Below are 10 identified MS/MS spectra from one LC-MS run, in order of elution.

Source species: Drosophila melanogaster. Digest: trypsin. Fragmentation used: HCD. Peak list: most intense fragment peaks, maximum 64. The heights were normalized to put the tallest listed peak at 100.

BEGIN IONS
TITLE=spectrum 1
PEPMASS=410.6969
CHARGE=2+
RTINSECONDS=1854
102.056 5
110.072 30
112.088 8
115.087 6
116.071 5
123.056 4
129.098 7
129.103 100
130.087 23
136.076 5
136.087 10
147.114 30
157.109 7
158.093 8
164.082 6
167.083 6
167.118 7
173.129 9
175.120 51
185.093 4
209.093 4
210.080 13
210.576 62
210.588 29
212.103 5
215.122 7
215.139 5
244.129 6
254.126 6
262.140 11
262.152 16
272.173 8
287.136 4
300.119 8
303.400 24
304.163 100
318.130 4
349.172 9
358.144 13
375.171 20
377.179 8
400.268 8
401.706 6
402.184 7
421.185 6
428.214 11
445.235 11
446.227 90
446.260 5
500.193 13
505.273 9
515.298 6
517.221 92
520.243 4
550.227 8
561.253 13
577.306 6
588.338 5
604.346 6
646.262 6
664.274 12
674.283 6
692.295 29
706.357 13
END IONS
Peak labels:
m/z 147.114: y1 +K
m/z 262.140: y2 +D
m/z 349.172: y3 +S
m/z 446.227: y4 +P
m/z 561.253: y5 +D
m/z 692.295: y6 +M
m/z 375.171: b3 +KMD
m/z 674.283: b6 +PSD
m/z 129.103: y1-H2O
m/z 130.087: y1-NH3
m/z 244.129: y2-H2O
m/z 428.214: y4-H2O
m/z 358.144: b3-NH3
m/z 402.184: precursor-NH3++
m/z 300.119: int(DPS)
Interpretation: KMDPSDK
ID confidence: 90%

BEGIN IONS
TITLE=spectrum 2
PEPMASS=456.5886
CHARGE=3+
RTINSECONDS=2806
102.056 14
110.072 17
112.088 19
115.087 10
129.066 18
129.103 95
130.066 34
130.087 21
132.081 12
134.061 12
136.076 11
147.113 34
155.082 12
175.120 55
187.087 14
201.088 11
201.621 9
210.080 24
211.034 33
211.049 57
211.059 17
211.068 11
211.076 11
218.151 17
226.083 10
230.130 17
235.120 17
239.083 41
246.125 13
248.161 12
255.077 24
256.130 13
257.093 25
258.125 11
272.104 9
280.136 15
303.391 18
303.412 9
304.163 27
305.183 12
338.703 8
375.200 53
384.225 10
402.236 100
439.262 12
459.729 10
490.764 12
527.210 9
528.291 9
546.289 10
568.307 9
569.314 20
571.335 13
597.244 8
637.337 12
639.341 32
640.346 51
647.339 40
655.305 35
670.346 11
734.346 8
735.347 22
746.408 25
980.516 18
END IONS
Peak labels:
m/z 175.120: y1 +R
m/z 304.163: y2 +E
m/z 546.289: y4 +IE
m/z 647.339: y5 +T
m/z 746.408: y6 +V
m/z 980.516: y8 +PH
m/z 490.764: y8++
m/z 102.056: immonium E
m/z 110.072: immonium H
m/z 112.088: immonium R-NH3
Interpretation: KMKPHVTIEER
ID confidence: 90%

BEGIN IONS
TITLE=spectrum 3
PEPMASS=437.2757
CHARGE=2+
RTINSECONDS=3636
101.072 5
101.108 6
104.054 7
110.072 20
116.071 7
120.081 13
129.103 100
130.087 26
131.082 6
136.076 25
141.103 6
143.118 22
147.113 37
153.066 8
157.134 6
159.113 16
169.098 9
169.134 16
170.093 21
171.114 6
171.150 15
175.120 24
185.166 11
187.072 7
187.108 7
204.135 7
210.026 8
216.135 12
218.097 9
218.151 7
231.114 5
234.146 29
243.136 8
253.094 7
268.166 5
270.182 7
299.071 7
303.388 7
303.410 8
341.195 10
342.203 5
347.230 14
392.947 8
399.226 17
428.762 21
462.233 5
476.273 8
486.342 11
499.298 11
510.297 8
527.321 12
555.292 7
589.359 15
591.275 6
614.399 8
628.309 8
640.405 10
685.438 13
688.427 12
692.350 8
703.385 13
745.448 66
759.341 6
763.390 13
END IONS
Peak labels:
m/z 147.113: y1 +K
m/z 234.146: y2 +S
m/z 347.230: y3 +I
m/z 476.273: y4 +E
m/z 589.359: y5 +L
m/z 688.427: y6 +V
m/z 745.448: y7 +G
m/z 527.321: b5
m/z 640.405: b6 +I
m/z 129.103: y1-H2O
m/z 130.087: y1-NH3
m/z 216.135: y2-H2O
m/z 169.098: b2-NH3
m/z 268.166: b3-NH3
m/z 510.297: b5-NH3
m/z 101.108: a1
m/z 428.762: precursor-NH3++
m/z 270.182: int(GVL)
m/z 342.203: int(VLE)
m/z 399.226: int(GVLE)
Interpretation: KGVLEISK
ID confidence: 99%

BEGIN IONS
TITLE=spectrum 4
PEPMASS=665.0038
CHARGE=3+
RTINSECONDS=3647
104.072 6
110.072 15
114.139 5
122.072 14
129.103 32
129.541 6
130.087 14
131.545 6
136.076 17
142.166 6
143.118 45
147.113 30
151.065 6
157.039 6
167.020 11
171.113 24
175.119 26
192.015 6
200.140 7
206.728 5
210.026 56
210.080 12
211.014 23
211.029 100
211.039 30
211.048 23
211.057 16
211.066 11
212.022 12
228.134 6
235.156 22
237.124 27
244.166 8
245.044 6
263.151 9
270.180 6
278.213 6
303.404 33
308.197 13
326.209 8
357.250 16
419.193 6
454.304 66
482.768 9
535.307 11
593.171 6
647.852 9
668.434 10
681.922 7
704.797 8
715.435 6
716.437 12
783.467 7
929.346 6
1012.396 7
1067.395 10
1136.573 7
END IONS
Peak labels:
m/z 147.113: y1 +K
m/z 357.250: y3 +PL
m/z 454.304: y4 +P
m/z 668.434: y6 +TL
m/z 783.467: y7 +D
m/z 171.113: b2 +AV
m/z 270.180: b3 +V
m/z 129.103: y1-H2O
m/z 130.087: y1-NH3
m/z 326.209: y6-NH3++
m/z 704.797: b13-H2O++
m/z 143.118: a2
m/z 308.197: int(LPP)
m/z 110.072: immonium H
Interpretation: AVVEHHGHDNNDTLPPLK
ID confidence: 90%

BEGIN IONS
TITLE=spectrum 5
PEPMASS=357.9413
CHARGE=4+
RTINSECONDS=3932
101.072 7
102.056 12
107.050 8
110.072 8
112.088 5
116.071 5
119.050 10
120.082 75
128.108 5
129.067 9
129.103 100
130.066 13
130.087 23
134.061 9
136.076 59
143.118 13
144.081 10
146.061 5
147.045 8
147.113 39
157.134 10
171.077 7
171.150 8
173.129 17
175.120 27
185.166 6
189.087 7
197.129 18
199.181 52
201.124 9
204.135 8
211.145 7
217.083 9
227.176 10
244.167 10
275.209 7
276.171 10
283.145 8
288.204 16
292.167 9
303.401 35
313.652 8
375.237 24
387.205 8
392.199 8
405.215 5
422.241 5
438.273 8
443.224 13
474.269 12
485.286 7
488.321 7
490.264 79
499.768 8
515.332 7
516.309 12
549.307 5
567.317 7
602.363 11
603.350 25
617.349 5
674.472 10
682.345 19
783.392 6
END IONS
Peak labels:
m/z 147.113: y1 +K
m/z 275.209: y2 +K
m/z 438.273: y3 +Y
m/z 567.317: y4 +E
m/z 682.345: y5 +D
m/z 783.392: y6 +T
m/z 392.199: y6++
m/z 276.171: b2 +KF
m/z 405.215: b3 +E
m/z 129.103: y1-H2O
m/z 130.087: y1-NH3
m/z 549.307: y4-H2O
m/z 387.205: b3-H2O
m/z 101.072: immonium Q
m/z 102.056: immonium E
m/z 120.082: immonium F
m/z 136.076: immonium Y
Interpretation: KFEQLTDEYKK
ID confidence: 99%

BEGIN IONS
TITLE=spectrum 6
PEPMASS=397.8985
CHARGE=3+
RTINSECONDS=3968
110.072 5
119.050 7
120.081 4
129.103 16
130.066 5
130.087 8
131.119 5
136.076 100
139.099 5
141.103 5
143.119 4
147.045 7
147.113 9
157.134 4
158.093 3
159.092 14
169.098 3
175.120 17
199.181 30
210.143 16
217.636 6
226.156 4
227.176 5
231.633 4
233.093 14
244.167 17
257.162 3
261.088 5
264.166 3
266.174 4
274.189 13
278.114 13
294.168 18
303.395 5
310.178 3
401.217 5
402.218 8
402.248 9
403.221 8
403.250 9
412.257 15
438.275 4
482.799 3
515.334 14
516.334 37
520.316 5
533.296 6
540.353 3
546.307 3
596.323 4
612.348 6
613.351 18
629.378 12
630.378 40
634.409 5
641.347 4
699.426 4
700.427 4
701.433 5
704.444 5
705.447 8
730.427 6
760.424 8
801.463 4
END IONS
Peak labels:
m/z 147.113: y1 +K
m/z 546.307: y4 +NWV
m/z 730.427: y6 +AI
m/z 801.463: y7 +A
m/z 294.168: b2 +RH
m/z 231.633: b4++ +PA
m/z 533.296: b5 +A
m/z 760.424: b7 +IN
m/z 129.103: y1-H2O
m/z 130.087: y1-NH3
m/z 266.174: a2
m/z 110.072: immonium H
m/z 159.092: immonium W
Interpretation: RHPAAINWVK
ID confidence: 90%

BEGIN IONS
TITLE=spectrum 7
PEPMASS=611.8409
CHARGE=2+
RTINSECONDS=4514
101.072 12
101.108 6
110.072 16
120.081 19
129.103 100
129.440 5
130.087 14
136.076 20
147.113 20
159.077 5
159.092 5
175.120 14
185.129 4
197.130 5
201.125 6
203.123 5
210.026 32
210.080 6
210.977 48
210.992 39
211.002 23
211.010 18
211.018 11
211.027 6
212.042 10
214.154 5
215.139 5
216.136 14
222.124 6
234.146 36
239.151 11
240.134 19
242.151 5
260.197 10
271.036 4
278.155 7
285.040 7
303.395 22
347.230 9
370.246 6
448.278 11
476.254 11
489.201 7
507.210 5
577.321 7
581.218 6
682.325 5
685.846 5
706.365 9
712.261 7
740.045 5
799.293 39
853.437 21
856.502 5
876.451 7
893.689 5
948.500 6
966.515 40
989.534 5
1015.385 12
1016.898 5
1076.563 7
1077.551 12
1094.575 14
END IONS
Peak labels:
m/z 147.113: y1 +K
m/z 234.146: y2 +S
m/z 347.230: y3 +I
m/z 448.278: y4 +T
m/z 577.321: y5 +E
m/z 706.365: y6 +E
m/z 853.437: y7 +F
m/z 966.515: y8 +L
m/z 1094.575: y9 +Q
m/z 370.246: b3 +KQL
m/z 876.451: b7
m/z 989.534: b8 +I
m/z 1076.563: b9 +S
m/z 129.103: y1-H2O
m/z 130.087: y1-NH3
m/z 216.136: y2-H2O
m/z 948.500: y8-H2O
m/z 1077.551: y9-NH3
m/z 239.151: b2-H2O
m/z 240.134: b2-NH3
m/z 101.108: a1
m/z 507.210: int(FEET)
m/z 101.072: immonium Q
m/z 120.081: immonium F
Interpretation: KQLFEETISK
ID confidence: 99%

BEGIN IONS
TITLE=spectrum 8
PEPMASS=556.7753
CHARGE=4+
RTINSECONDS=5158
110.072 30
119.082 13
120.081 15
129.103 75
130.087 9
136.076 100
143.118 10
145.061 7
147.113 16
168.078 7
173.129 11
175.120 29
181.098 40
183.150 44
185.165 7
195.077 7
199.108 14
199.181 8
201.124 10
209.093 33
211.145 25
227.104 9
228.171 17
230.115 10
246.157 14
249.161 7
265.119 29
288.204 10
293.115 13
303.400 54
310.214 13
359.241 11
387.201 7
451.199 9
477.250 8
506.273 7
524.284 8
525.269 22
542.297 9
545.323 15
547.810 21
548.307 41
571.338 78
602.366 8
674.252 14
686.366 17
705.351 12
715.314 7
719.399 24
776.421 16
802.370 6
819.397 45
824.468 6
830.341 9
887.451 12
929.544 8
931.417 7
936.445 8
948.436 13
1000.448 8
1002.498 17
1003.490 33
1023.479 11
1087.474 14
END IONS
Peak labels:
m/z 175.120: y1 +R
m/z 451.199: y3 +M[+15.9949]E
m/z 715.314: y5 +YT
m/z 830.341: y6 +D
m/z 1000.448: y8 +GL
m/z 1087.474: y9 +S
m/z 201.124: b2 +IS
m/z 887.451: b17++
m/z 387.201: y3-CH4SO
m/z 936.445: y8-CH4SO
m/z 1023.479: y9-CH4SO
m/z 173.129: a2
m/z 110.072: immonium H
m/z 136.076: immonium Y
Interpretation: ISGASEKDIVHSGLDYTM[+15.9949]ER
ID confidence: 90%

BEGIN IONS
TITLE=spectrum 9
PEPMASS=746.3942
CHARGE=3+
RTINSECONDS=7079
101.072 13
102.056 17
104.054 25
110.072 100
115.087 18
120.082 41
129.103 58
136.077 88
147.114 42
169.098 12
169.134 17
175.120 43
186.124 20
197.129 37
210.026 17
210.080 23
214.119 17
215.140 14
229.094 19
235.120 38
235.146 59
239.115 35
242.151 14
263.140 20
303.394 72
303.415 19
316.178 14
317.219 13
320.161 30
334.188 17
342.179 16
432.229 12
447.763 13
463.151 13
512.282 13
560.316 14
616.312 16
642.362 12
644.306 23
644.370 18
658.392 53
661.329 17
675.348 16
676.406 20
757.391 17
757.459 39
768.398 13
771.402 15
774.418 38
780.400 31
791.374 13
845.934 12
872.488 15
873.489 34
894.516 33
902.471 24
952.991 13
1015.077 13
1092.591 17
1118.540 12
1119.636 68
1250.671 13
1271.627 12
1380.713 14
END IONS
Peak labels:
m/z 175.120: y1 +R
m/z 658.392: y5
m/z 757.459: y6 +V
m/z 894.516: y7 +H
m/z 447.763: y7++
m/z 1119.636: y9 +PQ
m/z 560.316: y9++
m/z 1250.671: y10 +M
m/z 197.129: b2 +VP
m/z 334.188: b3 +H
m/z 1118.540: b9
m/z 316.178: b3-H2O
m/z 169.134: a2
m/z 101.072: immonium Q
m/z 102.056: immonium E
m/z 104.054: immonium M
m/z 110.072: immonium H
m/z 120.082: immonium F
m/z 136.077: immonium Y
Interpretation: VPHTLFYEMPQHVQLLER
ID confidence: 90%

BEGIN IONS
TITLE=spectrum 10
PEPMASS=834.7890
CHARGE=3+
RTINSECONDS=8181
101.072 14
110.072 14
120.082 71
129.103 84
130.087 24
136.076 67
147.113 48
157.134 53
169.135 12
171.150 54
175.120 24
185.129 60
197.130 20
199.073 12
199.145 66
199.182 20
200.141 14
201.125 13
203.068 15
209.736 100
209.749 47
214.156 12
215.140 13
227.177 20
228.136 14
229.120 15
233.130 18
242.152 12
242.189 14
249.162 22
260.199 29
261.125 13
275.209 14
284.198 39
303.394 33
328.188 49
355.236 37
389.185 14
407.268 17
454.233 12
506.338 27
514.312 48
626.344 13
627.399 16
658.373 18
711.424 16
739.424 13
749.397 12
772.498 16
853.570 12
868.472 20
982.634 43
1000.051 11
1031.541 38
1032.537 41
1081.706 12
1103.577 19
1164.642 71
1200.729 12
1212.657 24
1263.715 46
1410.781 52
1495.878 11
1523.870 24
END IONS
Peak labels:
m/z 147.113: y1 +K
m/z 514.312: y4 +PNR
m/z 627.399: y5 +L
m/z 853.570: y7 +LL
m/z 1200.729: y10 +SM[+15.9949]L
m/z 1031.541: y17++
m/z 199.145: b2 +VV
m/z 328.188: b3 +E
m/z 129.103: y1-H2O
m/z 130.087: y1-NH3
m/z 1495.878: y13-CH4SO
m/z 171.150: a2
m/z 389.185: int(PYQ)
m/z 101.072: immonium Q
m/z 120.082: immonium F
m/z 136.076: immonium Y
Interpretation: VVELPYQNPDFSM[+15.9949]LLLLPNRK
ID confidence: 90%